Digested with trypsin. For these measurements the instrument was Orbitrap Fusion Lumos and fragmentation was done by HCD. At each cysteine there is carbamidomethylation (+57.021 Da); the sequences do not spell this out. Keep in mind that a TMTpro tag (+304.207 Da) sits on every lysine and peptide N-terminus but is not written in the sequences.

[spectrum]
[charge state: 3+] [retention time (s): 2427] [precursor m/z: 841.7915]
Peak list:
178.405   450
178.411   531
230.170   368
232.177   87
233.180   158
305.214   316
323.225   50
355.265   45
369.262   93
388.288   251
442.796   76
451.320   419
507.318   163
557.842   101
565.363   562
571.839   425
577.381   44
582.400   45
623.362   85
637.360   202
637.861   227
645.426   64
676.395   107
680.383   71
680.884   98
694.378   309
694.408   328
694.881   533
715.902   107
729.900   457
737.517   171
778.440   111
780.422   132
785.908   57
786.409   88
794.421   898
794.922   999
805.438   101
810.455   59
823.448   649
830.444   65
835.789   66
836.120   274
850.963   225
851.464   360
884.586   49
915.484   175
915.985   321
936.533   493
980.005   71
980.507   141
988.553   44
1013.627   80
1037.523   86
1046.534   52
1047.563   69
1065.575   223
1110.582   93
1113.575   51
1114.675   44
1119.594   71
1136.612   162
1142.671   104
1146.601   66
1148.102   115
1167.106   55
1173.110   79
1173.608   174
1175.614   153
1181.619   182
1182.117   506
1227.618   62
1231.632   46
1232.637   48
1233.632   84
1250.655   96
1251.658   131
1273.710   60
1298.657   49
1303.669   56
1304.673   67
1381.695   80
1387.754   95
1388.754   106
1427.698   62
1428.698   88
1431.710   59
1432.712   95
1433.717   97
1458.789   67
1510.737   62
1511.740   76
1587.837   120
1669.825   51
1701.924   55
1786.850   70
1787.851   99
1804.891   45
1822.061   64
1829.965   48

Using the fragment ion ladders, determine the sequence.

Since the precursor at m/z 841.7915 has charge 3+, its neutral mass is 2522.353 Da.

y ions, from the C-terminus, starting at water plus a proton (19.018):
y1 451.320: +432.302 = K(+304.21)
y2 565.363: +114.043 = N
y3 694.408: +129.045 = E
y4 823.448: +129.040 = E
y5 936.533: +113.085 = L/I
y6 1065.575: +129.042 = E
y7 1136.612: +71.037 = A
y8 1250.655: +114.043 = N
y9 1381.695: +131.040 = M
y10 1510.737: +129.042 = E
y12 1786.850: +276.113 = a gap that fits E + F (order open)
Beyond the last y ion, up to the whole peptide (MH+): 736.51 = K(+304.21) with the terminal +304.21

b series (read from the N-terminus; start 1.007, a proton):
b1 737.517: +736.510 = K(+304.21) with the terminal +304.21
b2 884.586: +147.069 = F
b3 1013.627: +129.041 = E
b4 1142.671: +129.044 = E
b5 1273.710: +131.039 = M
b6 1387.754: +114.044 = N
b7 1458.789: +71.035 = A
b8 1587.837: +129.048 = E
b10 1829.965: +242.128 = a gap that fits E + L/I (order open)
Delta mass, final b ion to full peptide (MH+ minus water): 675.38 = a gap of unknown composition

Peptide matched to the spectrum: KFEEMNAELEENK, computed mass 2522.351 Da. These steps cannot tell L from I.

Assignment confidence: confident
Matched peaks: 305.21 [intact tag] | 369.26 [b1^2] | 442.80 [b2^2] | 451.32 [y1] | 507.32 [b3^2] | 565.36 [y2] | 571.84 [b4^2] | 637.36 [b5^2] | 637.86 [b5^2 13C] | 676.40 [y3-H2O] | 694.38 [b6^2] | 694.41 [y3] | 729.90 [b7^2] | 737.52 [b1] | 785.91 [b8-NH3^2] | 786.41 [b8-NH3^2 13C] | 794.42 [b8^2] | 794.92 [b8^2 13C] | 805.44 [y4-H2O] | 823.45 [y4] | 835.79 [precursor-H2O^3] | 836.12 [precursor-NH3^3] | 850.96 [b9^2] | 851.46 [b9^2 13C] | 884.59 [b2] | 915.48 [b10^2] | 915.99 [b10^2 13C] | 936.53 [y5] | 980.01 [b11^2] | 980.51 [b11^2 13C] | 1013.63 [b3] | 1047.56 [y6-H2O] | 1065.58 [y6] | 1114.68 [a4] | 1119.59 [y7-NH3] | 1136.61 [y7] | 1142.67 [b4] | 1232.64 [y8-H2O] | 1233.63 [y8-NH3] | 1250.66 [y8] | 1251.66 [y8 13C] | 1273.71 [b5] | 1381.70 [y9] | 1387.75 [b6] | 1388.75 [b6 13C] | 1458.79 [b7] | 1510.74 [y10] | 1511.74 [y10 13C] | 1587.84 [b8] | 1786.85 [y12] | 1787.85 [y12 13C] | 1829.97 [b10]